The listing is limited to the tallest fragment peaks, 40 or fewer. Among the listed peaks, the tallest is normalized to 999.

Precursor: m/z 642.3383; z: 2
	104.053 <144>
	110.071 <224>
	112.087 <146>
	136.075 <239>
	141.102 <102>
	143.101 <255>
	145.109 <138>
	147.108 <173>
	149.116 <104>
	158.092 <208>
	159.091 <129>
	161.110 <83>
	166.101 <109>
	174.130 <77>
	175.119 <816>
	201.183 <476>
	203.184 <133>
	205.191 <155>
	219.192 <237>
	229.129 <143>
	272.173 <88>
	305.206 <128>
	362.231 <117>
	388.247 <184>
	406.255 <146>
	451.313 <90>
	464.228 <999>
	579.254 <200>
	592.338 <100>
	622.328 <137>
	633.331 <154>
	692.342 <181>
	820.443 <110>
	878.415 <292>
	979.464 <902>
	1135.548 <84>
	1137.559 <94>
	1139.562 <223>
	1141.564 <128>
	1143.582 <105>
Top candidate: [iTRAQ8plex]-TWLDSMAR (0.99)
Monoisotopic mass: 1282.6647 Da
Mass error: -2.0 ppm
Cleavages seen: 5 of 7
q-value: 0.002
Observed mass: 1282.662 Da
Stretches of unproven order: S5-A7
Ion assignments: {"imm M": 104.05, "imm R-NH3": 112.09, "y1-NH3": 158.09, "imm W": 159.09, "y1": 175.12, "y2-NH3": 229.13, "b1": 406.26, "y4": 464.23, "y5": 579.25, "b2": 592.34, "precursor-H2O 2+": 633.33, "y6": 692.34, "b4": 820.44, "y7": 878.42}

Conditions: The sample was digested using trypsin. Measured on Q Exactive.